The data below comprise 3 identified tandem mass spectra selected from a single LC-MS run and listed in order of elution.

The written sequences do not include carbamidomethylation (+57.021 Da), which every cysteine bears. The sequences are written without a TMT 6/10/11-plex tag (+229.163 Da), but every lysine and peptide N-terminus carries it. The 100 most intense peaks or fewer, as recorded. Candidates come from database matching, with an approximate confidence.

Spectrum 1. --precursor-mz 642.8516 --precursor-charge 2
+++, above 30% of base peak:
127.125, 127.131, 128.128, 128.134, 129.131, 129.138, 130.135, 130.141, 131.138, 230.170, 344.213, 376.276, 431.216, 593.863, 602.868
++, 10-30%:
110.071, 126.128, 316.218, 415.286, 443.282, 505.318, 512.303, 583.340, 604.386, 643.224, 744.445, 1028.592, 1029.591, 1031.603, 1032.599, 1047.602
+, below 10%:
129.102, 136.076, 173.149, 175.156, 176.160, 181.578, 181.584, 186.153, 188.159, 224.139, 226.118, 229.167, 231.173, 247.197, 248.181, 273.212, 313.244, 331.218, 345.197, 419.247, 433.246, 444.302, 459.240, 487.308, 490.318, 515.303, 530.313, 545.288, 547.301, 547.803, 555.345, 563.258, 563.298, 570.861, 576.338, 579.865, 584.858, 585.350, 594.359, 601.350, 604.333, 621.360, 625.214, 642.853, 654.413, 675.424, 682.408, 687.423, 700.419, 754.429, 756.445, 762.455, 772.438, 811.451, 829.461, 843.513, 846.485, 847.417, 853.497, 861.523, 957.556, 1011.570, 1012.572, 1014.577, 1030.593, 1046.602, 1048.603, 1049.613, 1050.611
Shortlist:
#1 NVS(ph)AVEK (99%)
Marked peaks:
m/z 126.128: reporter
m/z 127.125: reporter
m/z 127.131: reporter
m/z 128.128: reporter
m/z 128.134: reporter
m/z 129.131: reporter
m/z 129.138: reporter
m/z 130.135: reporter
m/z 130.141: reporter
m/z 131.138: reporter
m/z 230.170: whole tag
m/z 231.173: whole tag 13C
m/z 316.218: a1
m/z 344.213: b1
m/z 376.276: y1
m/z 415.286: a2
m/z 443.282: b2
m/z 487.308: y2-H2O
m/z 505.318: y2
m/z 512.303: b3-H3PO4
m/z 583.340: b4-H3PO4
m/z 593.863: parent-H3PO4(2+)
m/z 604.386: y3
m/z 642.853: parent(2+)
m/z 675.424: y4
m/z 682.408: b5-H3PO4
m/z 744.445: y5-H3PO4
m/z 811.451: b6-H3PO4
m/z 843.513: y6-H3PO4

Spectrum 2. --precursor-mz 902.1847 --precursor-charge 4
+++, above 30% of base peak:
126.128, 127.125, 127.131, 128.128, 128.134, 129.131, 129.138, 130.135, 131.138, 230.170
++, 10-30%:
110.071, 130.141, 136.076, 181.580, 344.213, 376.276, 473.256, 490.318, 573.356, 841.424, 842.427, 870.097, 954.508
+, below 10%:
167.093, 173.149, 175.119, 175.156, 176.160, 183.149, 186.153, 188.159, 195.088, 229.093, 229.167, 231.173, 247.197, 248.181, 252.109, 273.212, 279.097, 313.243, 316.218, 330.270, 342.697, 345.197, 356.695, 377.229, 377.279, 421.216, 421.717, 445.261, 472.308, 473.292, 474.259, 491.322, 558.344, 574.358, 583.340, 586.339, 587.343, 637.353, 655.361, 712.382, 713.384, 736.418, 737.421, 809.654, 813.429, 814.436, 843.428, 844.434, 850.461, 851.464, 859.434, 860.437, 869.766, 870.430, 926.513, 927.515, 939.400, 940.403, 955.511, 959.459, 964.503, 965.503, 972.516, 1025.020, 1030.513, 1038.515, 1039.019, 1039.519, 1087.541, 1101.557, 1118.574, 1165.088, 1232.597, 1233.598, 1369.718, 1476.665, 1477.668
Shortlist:
#1 NEIS(ph)GEIYDEDQNKPIGHNNYM(ox)NK (99%)
Marked peaks:
m/z 110.071: H immonium
m/z 126.128: reporter
m/z 127.125: reporter
m/z 127.131: reporter
m/z 128.128: reporter
m/z 128.134: reporter
m/z 129.131: reporter
m/z 129.138: reporter
m/z 130.135: reporter
m/z 130.141: reporter
m/z 131.138: reporter
m/z 136.076: Y immonium
m/z 230.170: whole tag
m/z 231.173: whole tag 13C
m/z 316.218: a1
m/z 344.213: b1
m/z 376.276: y1
m/z 377.279: y1 13C
m/z 445.261: a2
m/z 472.308: y2-H2O
m/z 473.256: b2
m/z 473.292: y2-NH3
m/z 474.259: b2 13C
m/z 490.318: y2
m/z 491.322: y2 13C
m/z 558.344: a3
m/z 573.356: y3-CH4SO
m/z 574.358: y3-CH4SO 13C
m/z 586.339: b3
m/z 587.343: b3 13C
m/z 637.353: y3
m/z 655.361: b4-H3PO4
m/z 712.382: b5-H3PO4
m/z 713.384: b5-H3PO4 13C
m/z 736.418: y4-CH4SO
m/z 737.421: y4-CH4SO 13C
m/z 841.424: b6-H3PO4
m/z 842.427: b6-H3PO4 13C
m/z 843.428: b6-H3PO4 13C2
m/z 844.434: b6-H3PO4 13C3
m/z 850.461: y5-CH4SO
m/z 851.464: y5-CH4SO 13C
m/z 939.400: b6
m/z 940.403: b6 13C
m/z 954.508: b7-H3PO4
m/z 955.511: b7-H3PO4 13C
m/z 964.503: y6-CH4SO
m/z 965.503: y6-CH4SO 13C
m/z 1038.515: b14-H3PO4(2+)
m/z 1039.019: b14-H3PO4(2+) 13C
m/z 1039.519: b14-H3PO4(2+) 13C2
m/z 1101.557: y7-CH4SO
m/z 1232.597: b9-H3PO4
m/z 1233.598: b9-H3PO4 13C
m/z 1476.665: b11-H3PO4
m/z 1477.668: b11-H3PO4 13C

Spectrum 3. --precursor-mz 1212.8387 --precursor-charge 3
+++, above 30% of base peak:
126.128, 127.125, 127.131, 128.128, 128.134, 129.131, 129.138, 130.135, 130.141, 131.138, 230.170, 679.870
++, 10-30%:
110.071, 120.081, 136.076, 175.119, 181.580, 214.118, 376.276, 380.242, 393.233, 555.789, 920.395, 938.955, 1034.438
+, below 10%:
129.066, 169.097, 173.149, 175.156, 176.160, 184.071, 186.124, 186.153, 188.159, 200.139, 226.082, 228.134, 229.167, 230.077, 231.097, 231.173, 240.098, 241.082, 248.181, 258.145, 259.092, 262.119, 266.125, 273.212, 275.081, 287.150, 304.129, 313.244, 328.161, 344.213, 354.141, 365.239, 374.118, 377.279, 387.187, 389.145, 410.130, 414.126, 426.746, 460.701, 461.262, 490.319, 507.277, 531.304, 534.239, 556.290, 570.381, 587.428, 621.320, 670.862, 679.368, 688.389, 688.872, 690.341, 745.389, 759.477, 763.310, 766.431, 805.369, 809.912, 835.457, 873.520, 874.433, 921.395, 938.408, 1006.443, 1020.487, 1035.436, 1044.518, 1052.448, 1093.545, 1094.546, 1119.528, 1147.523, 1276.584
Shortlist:
#1 YNNS(ph)DDNIQQNCNIQS(ph)NDEEFNIFRR (90%)
Marked peaks:
m/z 120.081: F immonium
m/z 126.128: reporter
m/z 127.125: reporter
m/z 127.131: reporter
m/z 128.128: reporter
m/z 128.134: reporter
m/z 129.131: reporter
m/z 129.138: reporter
m/z 130.135: reporter
m/z 130.141: reporter
m/z 131.138: reporter
m/z 136.076: Y immonium
m/z 175.119: y1
m/z 230.170: whole tag
m/z 231.173: whole tag 13C
m/z 365.239: a1
m/z 374.118: internal DEE
m/z 393.233: b1
m/z 426.746: y6(2+)
m/z 461.262: y3-NH3
m/z 507.277: b2
m/z 531.304: internal NIFR
m/z 555.789: y8(2+)
m/z 556.290: y8(2+) 13C
m/z 621.320: b3
m/z 688.389: y5-NH3
m/z 690.341: b4-H3PO4
m/z 805.369: b5-H3PO4
m/z 835.457: y6-NH3
m/z 920.395: b6-H3PO4
m/z 921.395: b6-H3PO4 13C
m/z 1034.438: b7-H3PO4
m/z 1035.436: b7-H3PO4 13C
m/z 1093.545: y8-NH3
m/z 1094.546: y8-NH3 13C
m/z 1147.523: b8-H3PO4

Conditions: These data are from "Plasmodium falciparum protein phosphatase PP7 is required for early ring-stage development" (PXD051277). The origin of the sample is Plasmodium falciparum 3D7. Sample details: strain: 3D7 DiCre PP7-HA:loxP; material: schizonts (saponin-lysed parasite pellet); medium: RPMI 1640 with Albumax II in human erythrocytes; extract: SMOAC phosphopeptide enrichment, basic reversed-phase fractionation; tmt channels: vehicle (DMSO) vs rapamycin-induced PP7 disruption, 5 each; fraction: fraction 4. Proteins were digested with trypsin. Note that the data were acquired on Orbitrap Eclipse with HCD fragmentation.